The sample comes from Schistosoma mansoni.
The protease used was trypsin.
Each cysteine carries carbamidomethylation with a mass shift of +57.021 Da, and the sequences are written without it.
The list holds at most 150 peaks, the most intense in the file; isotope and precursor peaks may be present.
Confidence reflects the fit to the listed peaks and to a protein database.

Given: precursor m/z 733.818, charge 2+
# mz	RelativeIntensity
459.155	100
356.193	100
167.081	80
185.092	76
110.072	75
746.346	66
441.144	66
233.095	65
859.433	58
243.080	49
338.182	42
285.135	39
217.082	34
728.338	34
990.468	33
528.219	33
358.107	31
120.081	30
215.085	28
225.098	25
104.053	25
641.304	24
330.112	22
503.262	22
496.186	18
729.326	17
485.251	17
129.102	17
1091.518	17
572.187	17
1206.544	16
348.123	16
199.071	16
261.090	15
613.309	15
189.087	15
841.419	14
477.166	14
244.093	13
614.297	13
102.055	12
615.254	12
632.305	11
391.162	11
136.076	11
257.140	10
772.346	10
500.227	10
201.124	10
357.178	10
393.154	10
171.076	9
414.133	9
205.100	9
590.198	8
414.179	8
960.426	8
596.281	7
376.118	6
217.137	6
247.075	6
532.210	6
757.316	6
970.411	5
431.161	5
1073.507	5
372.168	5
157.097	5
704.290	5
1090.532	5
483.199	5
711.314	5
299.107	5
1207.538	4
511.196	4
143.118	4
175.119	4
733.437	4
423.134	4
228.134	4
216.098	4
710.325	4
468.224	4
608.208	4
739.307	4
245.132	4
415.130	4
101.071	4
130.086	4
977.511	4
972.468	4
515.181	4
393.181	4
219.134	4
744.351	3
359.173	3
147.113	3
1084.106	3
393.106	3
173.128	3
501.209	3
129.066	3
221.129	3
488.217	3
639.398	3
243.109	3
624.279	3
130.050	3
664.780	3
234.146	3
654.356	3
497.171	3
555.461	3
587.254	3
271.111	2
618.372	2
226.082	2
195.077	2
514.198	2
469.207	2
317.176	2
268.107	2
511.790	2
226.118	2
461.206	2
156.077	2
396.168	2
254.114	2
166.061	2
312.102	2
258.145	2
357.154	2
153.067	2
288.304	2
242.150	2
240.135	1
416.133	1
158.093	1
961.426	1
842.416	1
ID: EMDTMINEFHSI
Probability correct: 0.99
Chemical formula: C62H95N15O22S2 | Cleavages seen: 9 of 11 | Organism: Schistosoma mansoni | Order not fixed by the main ion series: E1-M2, S11-I12
Identified fragments: a1 at 102.055 | imm. M at 104.053 | imm. H at 110.072 | imm. F at 120.081 | internal DT-CO at 189.087 | internal DT-H2O at 199.071 | y2-H2O at 201.124 | internal NE-CO at 216.098 | internal DT at 217.082 | internal MI-CO at 217.137 | y2 at 219.134 | internal HS at 225.098 | internal NE-H2O at 226.082 | internal IN at 228.134 | a2 at 233.095 | b2-H2O at 243.080 | internal NE at 244.093 | internal MI at 245.132 | internal MD at 247.075 | internal FH-CO at 257.140 | internal FH-CO+i at 258.145 | b2 at 261.090 | internal FH at 285.135 | y3-H2O at 338.182 | a3 at 348.123 | y3 at 356.193 | internal INE at 357.178 | b3-H2O at 358.107 | internal MIN at 359.173 | internal FHS at 372.168 | b3 at 376.118 | internal NEF at 391.162 | internal EFH-H2O at 396.168 | internal EFH at 414.179 | b4-H2O at 459.155 | internal DTMI at 461.206 | b4 at 477.166 | y4-H2O at 485.251 | internal MINE at 488.217 | internal EFHS at 501.209 | y4 at 503.262 | internal NEFH at 528.219 | b5-H2O at 590.198 | b5 at 608.208 | y5-H2O at 614.297 | y5 at 632.305 | y6-H2O at 728.338 | y6-NH3 at 729.326 | y6 at 746.346 | y7-H2O at 841.419 | y7-H2O+i at 842.416 | y7 at 859.433 | y8-H2O at 972.468 | y8 at 990.468 | y9-H2O at 1073.507 | y9 at 1091.518 | y10 at 1206.544 | y10+i at 1207.538